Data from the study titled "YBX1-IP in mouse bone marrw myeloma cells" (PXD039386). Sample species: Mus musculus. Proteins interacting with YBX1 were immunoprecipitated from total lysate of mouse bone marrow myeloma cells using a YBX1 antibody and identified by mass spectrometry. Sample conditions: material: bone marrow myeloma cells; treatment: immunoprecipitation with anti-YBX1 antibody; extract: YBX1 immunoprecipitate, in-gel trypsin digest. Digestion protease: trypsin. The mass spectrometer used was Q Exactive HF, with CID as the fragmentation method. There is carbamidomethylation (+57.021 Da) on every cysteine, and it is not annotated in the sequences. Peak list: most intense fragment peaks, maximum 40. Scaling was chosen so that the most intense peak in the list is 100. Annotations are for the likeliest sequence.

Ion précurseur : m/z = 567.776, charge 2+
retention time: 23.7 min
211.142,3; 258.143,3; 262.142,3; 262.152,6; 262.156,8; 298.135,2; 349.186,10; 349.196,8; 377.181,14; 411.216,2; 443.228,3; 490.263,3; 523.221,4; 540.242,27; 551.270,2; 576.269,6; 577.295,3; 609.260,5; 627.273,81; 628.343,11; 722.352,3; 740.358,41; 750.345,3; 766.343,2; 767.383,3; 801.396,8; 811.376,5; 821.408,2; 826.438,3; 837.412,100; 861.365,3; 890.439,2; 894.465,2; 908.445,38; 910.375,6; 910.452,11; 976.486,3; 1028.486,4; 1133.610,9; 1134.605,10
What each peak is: 262.152 = y2, 377.181 = y3, 540.242 = y4, 627.273 = y5, 740.358 = y6, 837.412 = y7, 908.445 = y8, 609.260 = y5-18, 722.352 = y6-18, 890.439 = y8-18, 490.263 = b5-18, 577.295 = b6-18, 211.142 = int(PL), 576.269 = int(PLSYD)
Assignment: EPAPLSYDSR (high, 99%)
Modifications: none | Calculated monoisotopic mass: 1133.5353 Da | Cleavages seen: 7 of 9 | Protein: Tight junction protein 1 (Tjp1, P39447) | Position in protein: 1133-1142 | Precursor neutral mass: 1133.537 Da | Residues the ladder does not order: E1-P2, S9-R10